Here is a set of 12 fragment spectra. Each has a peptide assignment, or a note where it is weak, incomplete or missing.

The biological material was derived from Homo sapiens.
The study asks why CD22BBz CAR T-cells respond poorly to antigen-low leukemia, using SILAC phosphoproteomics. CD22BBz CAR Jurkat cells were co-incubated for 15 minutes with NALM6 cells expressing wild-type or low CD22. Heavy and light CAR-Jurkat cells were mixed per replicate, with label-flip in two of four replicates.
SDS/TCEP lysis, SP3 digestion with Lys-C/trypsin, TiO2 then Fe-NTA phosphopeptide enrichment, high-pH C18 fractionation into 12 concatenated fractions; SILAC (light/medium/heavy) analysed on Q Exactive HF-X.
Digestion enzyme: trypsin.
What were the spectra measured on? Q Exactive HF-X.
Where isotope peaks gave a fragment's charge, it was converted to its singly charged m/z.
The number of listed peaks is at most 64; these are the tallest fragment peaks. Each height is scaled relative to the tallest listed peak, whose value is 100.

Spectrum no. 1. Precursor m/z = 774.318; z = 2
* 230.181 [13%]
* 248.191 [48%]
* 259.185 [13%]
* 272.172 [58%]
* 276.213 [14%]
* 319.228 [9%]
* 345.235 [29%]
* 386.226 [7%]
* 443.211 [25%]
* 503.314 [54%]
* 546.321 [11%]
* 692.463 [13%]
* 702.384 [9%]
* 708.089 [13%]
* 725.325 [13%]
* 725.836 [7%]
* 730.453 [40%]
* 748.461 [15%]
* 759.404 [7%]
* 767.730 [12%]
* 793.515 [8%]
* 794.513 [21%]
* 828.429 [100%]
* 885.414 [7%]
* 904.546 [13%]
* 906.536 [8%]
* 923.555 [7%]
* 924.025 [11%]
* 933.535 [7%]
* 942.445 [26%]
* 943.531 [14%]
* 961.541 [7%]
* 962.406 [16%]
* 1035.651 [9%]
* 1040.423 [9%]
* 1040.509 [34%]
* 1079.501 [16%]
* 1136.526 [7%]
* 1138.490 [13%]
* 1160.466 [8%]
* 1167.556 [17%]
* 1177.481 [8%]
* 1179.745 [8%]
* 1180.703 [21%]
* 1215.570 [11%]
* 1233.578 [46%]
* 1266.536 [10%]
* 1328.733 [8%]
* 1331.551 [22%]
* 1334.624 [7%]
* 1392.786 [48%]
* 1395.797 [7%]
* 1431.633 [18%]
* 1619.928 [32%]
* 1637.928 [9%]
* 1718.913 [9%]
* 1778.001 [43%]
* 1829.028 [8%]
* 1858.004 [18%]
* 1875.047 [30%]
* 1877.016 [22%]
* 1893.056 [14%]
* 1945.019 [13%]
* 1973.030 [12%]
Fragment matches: y2 +PR at 272.172; y9 at 1040.423; y10 +H at 1177.481; y12 +PG at 1331.551; y8-H3PO4 at 885.414; y8-H3PO4^2 at 443.211; y9-H3PO4 at 942.445; y10-H3PO4 at 1079.501; y10-NH3 at 1160.466; y11-H3PO4 at 1136.526; y12-H3PO4 at 1233.578; y13-H3PO4 at 1334.624; precursor-H3PO4^2 at 725.325
Best match: DTPGHGSGWAET[+79.9663]PR [strong, 85%]; DTPGHGS[+79.9663]GWAETPR [very weak, 10%]
The site of the modification is ambiguous.

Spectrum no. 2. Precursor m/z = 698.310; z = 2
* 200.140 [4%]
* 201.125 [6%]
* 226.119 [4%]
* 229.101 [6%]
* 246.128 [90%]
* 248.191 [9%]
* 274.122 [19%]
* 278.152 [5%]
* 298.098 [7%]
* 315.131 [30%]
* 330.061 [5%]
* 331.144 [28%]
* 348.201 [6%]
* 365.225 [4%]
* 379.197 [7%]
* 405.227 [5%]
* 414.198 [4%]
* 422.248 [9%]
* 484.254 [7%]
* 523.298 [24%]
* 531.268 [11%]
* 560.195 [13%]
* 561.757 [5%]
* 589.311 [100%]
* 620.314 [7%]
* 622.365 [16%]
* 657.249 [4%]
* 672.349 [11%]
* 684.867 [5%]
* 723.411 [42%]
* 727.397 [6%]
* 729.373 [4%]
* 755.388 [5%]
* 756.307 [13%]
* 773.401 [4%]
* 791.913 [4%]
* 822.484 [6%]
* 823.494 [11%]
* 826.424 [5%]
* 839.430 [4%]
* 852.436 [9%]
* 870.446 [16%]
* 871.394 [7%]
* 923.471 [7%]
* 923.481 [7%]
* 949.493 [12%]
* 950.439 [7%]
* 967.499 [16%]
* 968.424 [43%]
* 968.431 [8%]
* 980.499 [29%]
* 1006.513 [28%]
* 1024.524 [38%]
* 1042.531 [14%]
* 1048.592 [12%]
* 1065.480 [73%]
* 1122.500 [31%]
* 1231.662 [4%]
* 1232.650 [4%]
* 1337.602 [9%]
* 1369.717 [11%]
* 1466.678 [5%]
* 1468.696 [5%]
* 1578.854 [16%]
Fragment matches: y5 at 589.311; y8 +PTT[+79.9663] at 968.424; y9 +P at 1065.480; y10 +G at 1122.500; y10^2 at 561.757; b2 +C[+57.0215]L at 274.122; b3 +G at 331.144; y6-H3PO4 at 672.349; y7-H3PO4 at 773.401; y8-H3PO4 at 870.446; y9-H3PO4 at 967.499; y9-H3PO4^2 at 484.254; y10-H3PO4 at 1024.524; a2 at 246.128
Best match: C[+57.0215]LGPPTT[+79.9663]PGPYR [strong, 95%]

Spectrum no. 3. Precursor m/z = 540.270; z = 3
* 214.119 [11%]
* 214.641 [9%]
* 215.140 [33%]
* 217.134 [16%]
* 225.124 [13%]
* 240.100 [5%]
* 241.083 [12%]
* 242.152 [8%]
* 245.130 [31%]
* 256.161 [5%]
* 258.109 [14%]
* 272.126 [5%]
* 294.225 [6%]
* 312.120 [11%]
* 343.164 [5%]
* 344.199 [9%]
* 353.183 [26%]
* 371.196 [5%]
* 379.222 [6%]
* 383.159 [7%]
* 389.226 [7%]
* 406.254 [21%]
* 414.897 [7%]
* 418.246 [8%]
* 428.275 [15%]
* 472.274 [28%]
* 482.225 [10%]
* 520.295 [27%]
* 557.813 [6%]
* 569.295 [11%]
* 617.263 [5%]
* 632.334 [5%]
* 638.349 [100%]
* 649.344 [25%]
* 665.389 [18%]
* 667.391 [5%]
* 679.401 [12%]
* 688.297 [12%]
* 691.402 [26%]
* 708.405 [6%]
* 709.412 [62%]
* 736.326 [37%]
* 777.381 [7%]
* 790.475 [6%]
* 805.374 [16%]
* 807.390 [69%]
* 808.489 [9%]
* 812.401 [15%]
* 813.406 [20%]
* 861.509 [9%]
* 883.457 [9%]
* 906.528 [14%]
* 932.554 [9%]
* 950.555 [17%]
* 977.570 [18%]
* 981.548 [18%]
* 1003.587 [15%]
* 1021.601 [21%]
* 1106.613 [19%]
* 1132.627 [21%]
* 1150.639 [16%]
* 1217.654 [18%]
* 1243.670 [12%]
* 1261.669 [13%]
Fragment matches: y3 +PRR at 428.275; y3^2 at 214.641; y6 +PTT[+79.9663] at 807.390; b3 +ELQ at 371.196; y4-H3PO4^2 at 256.161; y6-H3PO4 at 709.412; y7-H3PO4 at 808.489; y9-H3PO4 at 950.555; y10-H3PO4 at 1021.601; y11-H3PO4 at 1150.639; b2-H2O at 225.124; b3-H2O at 353.183; b4-H2O at 482.225; a2 at 215.140; int AAA at 214.119; int AAV at 242.152; int EAA at 272.126; int EAAA at 343.164
Best match: ELQEAAAVPTT[+79.9663]PRR [very strong, 98%]

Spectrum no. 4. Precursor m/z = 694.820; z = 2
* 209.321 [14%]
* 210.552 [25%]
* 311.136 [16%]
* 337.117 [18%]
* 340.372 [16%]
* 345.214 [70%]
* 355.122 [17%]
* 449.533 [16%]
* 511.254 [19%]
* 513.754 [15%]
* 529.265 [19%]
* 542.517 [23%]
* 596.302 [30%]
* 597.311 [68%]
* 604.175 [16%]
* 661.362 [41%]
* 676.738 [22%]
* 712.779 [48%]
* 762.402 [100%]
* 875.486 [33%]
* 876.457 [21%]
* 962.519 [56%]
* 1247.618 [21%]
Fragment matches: y3 +PTK at 345.214; y7 at 762.402; y8 +L at 875.486; y9 +S at 962.519; b6-H3PO4 at 529.265
Best match: AS[+79.9663]STSLTSTQPTK [weak, 50%]; ASS[+79.9663]TSLTSTQPTK [very weak, 30%]; ASST[+79.9663]SLTSTQPTK [very weak, 5%]
The site of the modification is ambiguous.

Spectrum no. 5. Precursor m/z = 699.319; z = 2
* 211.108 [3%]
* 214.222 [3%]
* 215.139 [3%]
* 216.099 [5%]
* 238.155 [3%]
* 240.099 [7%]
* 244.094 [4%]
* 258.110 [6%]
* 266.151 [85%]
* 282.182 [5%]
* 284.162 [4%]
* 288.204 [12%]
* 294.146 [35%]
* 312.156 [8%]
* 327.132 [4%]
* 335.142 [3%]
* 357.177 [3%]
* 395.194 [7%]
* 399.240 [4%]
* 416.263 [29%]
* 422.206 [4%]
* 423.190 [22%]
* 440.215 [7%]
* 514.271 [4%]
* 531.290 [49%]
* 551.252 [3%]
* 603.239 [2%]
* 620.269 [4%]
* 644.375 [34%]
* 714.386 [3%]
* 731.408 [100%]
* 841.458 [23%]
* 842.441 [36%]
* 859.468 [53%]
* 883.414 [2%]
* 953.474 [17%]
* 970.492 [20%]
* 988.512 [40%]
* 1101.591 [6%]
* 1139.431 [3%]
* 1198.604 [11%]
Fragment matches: y2 +LR at 288.204; y3 +Q at 416.263; y4 +D at 531.290; y5 +I at 644.375; y6 +S at 731.408; y7 +Q at 859.468; y8 +E at 988.512; y9 +L at 1101.591; y3-NH3 at 399.240; y6-NH3 at 714.386; y7-H2O at 841.458; y7-NH3 at 842.441; y8-H2O at 970.492; b3-H3PO4 at 312.156; int QS at 216.099; int EQ-H2O at 240.099; int DQ at 244.094; int EQ at 258.110; int IDQ at 357.177
Best match: ES[+79.9663]LEQSIDQLR [very strong, 99%]

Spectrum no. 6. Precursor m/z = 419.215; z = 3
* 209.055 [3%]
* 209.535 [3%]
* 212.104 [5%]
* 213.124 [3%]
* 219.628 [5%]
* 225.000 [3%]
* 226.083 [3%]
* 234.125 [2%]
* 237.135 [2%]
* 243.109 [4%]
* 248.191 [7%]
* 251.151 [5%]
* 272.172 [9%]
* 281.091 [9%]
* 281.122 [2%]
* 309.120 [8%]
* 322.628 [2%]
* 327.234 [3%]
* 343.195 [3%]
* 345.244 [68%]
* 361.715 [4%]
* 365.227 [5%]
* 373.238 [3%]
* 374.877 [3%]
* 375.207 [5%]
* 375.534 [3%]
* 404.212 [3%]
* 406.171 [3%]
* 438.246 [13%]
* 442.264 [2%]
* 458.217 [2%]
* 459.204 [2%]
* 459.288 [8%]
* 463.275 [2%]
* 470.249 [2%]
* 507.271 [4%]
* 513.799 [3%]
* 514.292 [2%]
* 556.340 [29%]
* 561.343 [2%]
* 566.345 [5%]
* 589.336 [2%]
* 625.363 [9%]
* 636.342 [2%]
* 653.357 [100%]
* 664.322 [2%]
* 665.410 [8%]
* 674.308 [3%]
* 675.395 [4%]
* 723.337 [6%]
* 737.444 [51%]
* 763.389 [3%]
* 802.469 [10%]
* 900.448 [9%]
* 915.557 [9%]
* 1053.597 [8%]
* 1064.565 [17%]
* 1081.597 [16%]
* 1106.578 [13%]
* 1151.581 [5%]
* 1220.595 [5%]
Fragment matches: y2 +PR at 272.172; y5 +KS[+79.9663]P at 664.322; y6 +V at 763.389; y7 +H at 900.448; y8^2 +I at 507.271; b2 +NQ at 243.109; y4-H3PO4 at 438.246; y4-H3PO4^2 at 219.628; y5-H3PO4 at 566.345; y6-H3PO4 at 665.410; y7-H3PO4 at 802.469; y8-H3PO4 at 915.557; b2-NH3 at 226.083
Best match: NQIHVKS[+79.9663]PPR [very strong, 99%]

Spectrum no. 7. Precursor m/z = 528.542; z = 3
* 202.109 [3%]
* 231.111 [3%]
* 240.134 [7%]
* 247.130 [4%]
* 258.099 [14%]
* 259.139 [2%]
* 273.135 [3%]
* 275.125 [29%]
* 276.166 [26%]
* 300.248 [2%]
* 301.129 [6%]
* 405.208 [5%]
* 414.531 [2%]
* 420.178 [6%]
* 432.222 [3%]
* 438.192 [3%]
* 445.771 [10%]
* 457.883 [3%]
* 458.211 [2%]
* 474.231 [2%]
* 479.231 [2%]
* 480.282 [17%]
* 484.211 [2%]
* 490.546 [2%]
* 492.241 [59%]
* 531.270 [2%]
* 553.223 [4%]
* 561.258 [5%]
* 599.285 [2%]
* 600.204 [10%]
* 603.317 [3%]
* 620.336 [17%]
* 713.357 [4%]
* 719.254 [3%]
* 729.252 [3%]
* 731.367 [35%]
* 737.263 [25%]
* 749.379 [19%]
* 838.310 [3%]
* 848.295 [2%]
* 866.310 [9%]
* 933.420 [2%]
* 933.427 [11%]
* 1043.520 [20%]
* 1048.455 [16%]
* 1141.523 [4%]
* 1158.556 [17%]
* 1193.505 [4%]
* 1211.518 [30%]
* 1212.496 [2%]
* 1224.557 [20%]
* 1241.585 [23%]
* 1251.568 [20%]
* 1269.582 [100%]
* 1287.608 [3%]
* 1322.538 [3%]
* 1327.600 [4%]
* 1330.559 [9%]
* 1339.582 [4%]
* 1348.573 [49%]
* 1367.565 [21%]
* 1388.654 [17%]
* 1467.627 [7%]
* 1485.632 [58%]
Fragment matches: y2 +TR at 276.166; y3 +E at 405.208; y4 +S at 492.241; y5 +K at 620.336; y6 +E at 749.379; b2 +HH at 275.125; b3 +Y at 438.192; y2-NH3 at 259.139; y4-H2O at 474.231; y6-H2O at 731.367; y8-H3PO4 at 933.427; y9-H3PO4 at 1048.455; y10-H3PO4 at 1211.518; y11-H3PO4 at 1348.573; b3-H2O at 420.178; b6-H3PO4 at 737.263; b7-H3PO4 at 866.310; a2 at 247.130; int HY-CO at 273.135; int HY at 301.129
Best match: HHYDS[+79.9663]DEKSETR [very strong, 99%]

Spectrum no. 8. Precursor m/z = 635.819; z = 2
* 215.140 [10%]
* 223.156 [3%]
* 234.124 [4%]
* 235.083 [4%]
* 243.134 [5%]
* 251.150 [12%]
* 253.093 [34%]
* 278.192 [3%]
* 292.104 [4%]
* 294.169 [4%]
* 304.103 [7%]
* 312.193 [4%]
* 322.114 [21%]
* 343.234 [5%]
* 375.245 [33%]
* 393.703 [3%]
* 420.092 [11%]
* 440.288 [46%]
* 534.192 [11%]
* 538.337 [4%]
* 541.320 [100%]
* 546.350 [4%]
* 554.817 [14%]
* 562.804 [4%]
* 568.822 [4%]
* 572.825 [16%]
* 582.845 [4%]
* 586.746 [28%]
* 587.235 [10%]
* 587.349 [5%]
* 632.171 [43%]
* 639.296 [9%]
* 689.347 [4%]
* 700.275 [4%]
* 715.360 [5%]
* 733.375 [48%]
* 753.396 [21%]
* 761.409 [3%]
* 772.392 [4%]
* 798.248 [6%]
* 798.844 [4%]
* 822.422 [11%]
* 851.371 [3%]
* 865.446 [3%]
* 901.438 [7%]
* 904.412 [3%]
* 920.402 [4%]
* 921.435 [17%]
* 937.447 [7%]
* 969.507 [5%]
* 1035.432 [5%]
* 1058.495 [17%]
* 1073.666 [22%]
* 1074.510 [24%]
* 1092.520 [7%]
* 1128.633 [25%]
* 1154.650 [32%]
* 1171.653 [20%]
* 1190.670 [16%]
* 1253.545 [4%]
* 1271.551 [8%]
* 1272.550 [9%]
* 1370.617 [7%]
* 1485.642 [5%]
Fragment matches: y3 +PVK at 343.234; y4 +P at 440.288; b2 +RH at 294.169; b7-H3PO4 at 733.375
Best match: RHPTGTT[+79.9663]PPVK [weak, 60%]; RHPT[+79.9663]GTTPPVK [very weak, 15%]; RHPTGT[+79.9663]TPPVK [very weak, 10%]
The site of the modification is ambiguous.

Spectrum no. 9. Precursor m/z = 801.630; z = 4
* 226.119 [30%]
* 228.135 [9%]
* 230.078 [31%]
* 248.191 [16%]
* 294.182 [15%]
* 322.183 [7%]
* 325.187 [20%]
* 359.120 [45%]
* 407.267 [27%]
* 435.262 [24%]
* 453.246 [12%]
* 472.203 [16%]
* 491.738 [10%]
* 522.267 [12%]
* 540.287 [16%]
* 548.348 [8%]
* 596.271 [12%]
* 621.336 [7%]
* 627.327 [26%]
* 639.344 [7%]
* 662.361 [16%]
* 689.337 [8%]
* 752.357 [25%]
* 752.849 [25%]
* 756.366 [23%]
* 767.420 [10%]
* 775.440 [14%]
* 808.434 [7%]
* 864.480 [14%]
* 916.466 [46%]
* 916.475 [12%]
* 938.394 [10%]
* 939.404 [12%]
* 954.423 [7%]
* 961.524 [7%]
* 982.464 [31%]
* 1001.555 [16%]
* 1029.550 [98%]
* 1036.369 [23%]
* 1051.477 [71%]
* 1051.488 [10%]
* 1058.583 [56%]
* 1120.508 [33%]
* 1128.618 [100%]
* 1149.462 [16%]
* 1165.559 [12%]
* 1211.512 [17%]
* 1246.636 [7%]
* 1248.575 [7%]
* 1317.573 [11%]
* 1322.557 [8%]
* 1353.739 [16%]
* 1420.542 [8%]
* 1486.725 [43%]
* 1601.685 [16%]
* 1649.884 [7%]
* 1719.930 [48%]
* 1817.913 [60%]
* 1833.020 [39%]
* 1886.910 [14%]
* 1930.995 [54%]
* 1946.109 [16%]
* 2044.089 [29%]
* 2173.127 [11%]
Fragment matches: y2 +FR at 322.183; y4 +FA at 540.287; y5 +S at 627.327; y6 +E at 756.366; y8 +PE at 982.464; y8^2 at 491.738; y9 +S[+79.9663] at 1149.462; b6 at 689.337; b8 +LN at 916.466; b9 +L at 1029.550; b10 +V at 1128.618; b12 +PQ at 1353.739; y9-H3PO4 at 1051.488; y10-H3PO4 at 1211.512; b15-H2O at 1649.884; a9 at 1001.555; int VPQ at 325.187; int PQVQ at 453.246; int PQVQSV at 639.344
Best match: VVHSEHLNLVPQVQSVQC[+57.0215]S[+79.9663]PEESFAFR [strong, 90%]

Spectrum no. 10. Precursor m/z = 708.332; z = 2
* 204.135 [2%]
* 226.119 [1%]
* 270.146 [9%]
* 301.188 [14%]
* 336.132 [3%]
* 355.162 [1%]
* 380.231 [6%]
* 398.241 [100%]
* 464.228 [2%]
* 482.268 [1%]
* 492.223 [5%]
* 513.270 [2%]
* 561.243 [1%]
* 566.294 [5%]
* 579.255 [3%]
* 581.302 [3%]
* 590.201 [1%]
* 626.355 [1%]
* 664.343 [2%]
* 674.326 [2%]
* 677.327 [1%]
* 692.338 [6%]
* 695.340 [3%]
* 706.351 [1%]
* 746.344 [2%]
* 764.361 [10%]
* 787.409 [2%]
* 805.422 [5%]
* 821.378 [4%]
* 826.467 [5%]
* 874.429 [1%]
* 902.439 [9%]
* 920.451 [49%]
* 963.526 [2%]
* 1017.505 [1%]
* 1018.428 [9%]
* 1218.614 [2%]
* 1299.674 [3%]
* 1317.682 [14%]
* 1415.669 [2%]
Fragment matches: y2 +GK at 204.135; y3 +P at 301.188; y4 +P at 398.241; y5 +D at 513.270; y6 +L at 626.355; y8 +SL at 826.467; y9 +H at 963.526; y9^2 at 482.268; b5 at 590.201; b9 at 1018.428; y4-H2O at 380.231; y11-H3PO4^2 at 581.302; y12-H3PO4 at 1218.614; b3-H3PO4 at 226.119; b4-H3PO4 at 355.162; b5-H3PO4 at 492.223; b6-H3PO4 at 579.255; b7-H3PO4 at 692.338; b8-H3PO4 at 805.422; b9-H3PO4 at 920.451; b10-H3PO4 at 1017.505; precursor at 1415.669
Best match: VGS[+79.9663]EHSLLDPPGK [very strong, 99%]

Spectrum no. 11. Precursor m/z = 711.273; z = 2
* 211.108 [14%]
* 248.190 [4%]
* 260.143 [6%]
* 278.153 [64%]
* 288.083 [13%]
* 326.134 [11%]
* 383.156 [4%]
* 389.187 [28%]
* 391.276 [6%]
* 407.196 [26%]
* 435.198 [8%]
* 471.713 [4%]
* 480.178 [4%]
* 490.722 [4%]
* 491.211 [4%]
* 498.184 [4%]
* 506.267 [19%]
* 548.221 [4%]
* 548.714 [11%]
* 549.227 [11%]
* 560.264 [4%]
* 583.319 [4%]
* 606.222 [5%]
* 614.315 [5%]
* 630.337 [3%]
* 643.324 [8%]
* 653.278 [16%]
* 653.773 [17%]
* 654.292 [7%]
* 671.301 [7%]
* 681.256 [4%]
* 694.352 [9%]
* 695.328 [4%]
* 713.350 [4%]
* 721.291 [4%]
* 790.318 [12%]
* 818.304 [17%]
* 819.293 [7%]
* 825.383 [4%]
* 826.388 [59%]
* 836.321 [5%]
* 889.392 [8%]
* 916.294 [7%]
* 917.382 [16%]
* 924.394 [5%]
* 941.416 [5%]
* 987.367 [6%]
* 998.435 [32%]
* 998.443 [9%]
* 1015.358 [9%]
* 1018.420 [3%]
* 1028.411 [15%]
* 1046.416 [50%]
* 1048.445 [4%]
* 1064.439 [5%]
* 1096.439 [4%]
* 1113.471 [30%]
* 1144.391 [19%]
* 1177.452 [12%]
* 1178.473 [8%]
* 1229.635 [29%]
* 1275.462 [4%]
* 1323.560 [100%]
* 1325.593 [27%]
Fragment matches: y2 +MK at 278.153; y3 +E at 407.196; y4 +V at 506.267; y5 +H at 643.324; y9^2 at 548.714; y10^2 +D at 606.222; b2 +[-17.0265]-QV at 211.108; b3 +D at 326.134; b4 +G at 383.156; b5 +D at 498.184; b9 at 1015.358; b10 +E at 1144.391; y2-H2O at 260.143; y3-H2O at 389.187; y7-H3PO4 at 826.388; y8-H3PO4 at 941.416; y9-H3PO4 at 998.435; y10-H3PO4 at 1113.471; b5-H2O at 480.178; b8-H3PO4 at 818.304; b9-H3PO4 at 917.382; b10-H3PO4 at 1046.416; b11-H3PO4 at 1177.452; int DGD at 288.083
Best match: [-17.0265]-QVDGDNS[+79.9663]HVEMK [very strong, 99%]

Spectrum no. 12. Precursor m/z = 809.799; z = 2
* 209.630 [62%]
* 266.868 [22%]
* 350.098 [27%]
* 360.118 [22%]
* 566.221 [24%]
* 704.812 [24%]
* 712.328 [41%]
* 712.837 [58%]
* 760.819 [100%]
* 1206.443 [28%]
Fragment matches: b3 +DM[+15.9949]S at 350.098; precursor-H3PO4^2 at 760.819
Best match: DM[+15.9949]SYM[+15.9949]T[+79.9663]VDNFQR [very weak, 30%]; DM[+15.9949]SY[+79.9663]M[+15.9949]TVDNFQR [very weak, 25%]
The site of the modification is ambiguous.